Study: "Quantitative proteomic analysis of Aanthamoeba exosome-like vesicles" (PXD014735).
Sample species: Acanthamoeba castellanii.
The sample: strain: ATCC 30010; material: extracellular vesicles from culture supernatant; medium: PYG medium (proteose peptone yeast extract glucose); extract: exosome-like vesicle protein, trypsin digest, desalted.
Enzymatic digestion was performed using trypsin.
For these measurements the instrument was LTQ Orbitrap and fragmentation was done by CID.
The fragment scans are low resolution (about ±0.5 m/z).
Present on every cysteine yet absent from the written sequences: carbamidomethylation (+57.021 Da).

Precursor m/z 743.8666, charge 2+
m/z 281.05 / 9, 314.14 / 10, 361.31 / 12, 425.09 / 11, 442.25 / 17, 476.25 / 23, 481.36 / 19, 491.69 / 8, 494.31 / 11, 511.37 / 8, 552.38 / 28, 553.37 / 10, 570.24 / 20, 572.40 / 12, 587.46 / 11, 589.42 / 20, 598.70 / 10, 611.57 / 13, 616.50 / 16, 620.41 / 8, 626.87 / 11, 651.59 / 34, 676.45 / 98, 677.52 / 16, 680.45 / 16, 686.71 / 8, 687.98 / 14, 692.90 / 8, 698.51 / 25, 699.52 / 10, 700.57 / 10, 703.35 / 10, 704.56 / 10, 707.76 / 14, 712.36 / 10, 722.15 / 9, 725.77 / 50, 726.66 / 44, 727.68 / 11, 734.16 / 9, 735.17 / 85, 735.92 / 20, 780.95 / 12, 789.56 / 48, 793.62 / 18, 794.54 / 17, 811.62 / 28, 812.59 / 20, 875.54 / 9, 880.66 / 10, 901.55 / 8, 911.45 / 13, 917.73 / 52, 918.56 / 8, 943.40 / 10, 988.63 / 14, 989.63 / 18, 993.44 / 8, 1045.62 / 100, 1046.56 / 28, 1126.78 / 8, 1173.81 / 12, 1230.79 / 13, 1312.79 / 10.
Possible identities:
1. GGAAGQGAQISLDGER (prob. 99%)
Formula: C59H99N21O24
Calculated mass: 1485.7172 Da
Intensity explained: 64%
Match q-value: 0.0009
Protein match: Uncharacterized protein (ACA1_244890, L8GKR8)
Organism: Acanthamoeba castellanii
Order not fixed by the main ion series: G1-A3, G14-E15
Labelled peaks: y10 1045.62; y6 676.45; precursor-H2O++ 735.17; y8 917.73; y7 789.56; y13++ 651.59; b8-H2O 552.38; y10 iso1 1046.56; b10 811.62; b9 698.51; y4 476.25; b8 570.24; y5 589.42; b7-H2O 481.36; b10-H2O 793.62; b6 442.25; y6 iso1 677.52; b9-H2O 680.45; y9 988.63; y12 1230.79; y3 361.31; y11 1173.81; y5-NH3 572.40; y11++ 587.46; b9 iso1 699.52; b11-H2O 880.66; b15 1312.79; b5 314.14; y8 iso1 918.56; b13 1126.78; b12-H2O 993.44